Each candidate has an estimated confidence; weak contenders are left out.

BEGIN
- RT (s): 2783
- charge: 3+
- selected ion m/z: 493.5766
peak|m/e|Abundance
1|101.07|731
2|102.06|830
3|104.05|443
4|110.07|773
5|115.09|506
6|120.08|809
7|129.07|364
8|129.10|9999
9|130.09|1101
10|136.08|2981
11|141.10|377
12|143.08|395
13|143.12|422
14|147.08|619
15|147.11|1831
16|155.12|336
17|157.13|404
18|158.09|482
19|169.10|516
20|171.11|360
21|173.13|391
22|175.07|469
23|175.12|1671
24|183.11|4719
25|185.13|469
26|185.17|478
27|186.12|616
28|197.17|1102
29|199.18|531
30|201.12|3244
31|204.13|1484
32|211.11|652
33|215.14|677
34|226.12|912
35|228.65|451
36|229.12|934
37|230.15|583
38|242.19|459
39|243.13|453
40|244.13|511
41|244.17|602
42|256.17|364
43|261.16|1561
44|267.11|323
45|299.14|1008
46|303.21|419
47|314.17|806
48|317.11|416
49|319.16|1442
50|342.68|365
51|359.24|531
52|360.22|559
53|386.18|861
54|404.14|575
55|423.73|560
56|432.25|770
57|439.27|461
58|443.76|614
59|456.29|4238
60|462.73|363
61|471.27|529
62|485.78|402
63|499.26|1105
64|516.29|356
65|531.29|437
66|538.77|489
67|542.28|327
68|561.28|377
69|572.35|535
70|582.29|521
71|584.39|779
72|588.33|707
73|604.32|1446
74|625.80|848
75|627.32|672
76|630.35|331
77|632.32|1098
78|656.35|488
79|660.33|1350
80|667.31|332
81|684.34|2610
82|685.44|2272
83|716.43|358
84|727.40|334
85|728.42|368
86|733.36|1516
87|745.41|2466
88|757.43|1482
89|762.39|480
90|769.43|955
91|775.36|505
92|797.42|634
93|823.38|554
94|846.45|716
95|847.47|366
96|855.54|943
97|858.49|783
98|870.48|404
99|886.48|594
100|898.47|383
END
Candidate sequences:
  EVSSNDMKEVVNK 99%
Calculated mass: 1477.7083 Da
Share of listed intensity explained: 27%
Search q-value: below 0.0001
Protein match: Small ribosomal subunit protein eS1 (DPMN_115966, A0A9D4KNV9)
Observed mass: 1477.708 Da
Order taken from the database: E1-V2, N5-D6
Ions assigned: 102.06 (a1), 104.05 (imm(M)), 129.10 (y1-H2O), 130.09 (y1-NH3), 147.11 (y1), 201.12 (a2), 211.11 (b2-H2O), 229.12 (b2), 230.15 (y4(2+)), 244.13 (y2-NH3), 261.16 (y2), 360.22 (y3), 538.77 (y9(2+)), 582.29 (y10(2+)), 588.33 (y5), 625.80 (y11(2+)), 716.43 (y6), 847.47 (y7)

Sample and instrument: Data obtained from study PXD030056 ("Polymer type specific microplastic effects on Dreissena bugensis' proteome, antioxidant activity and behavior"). Sample source (organism): Dreissena rostriformis bugensis. Sample details: material: digestive gland. Digested with trypsin. Spectra were acquired on Q Exactive HF-X.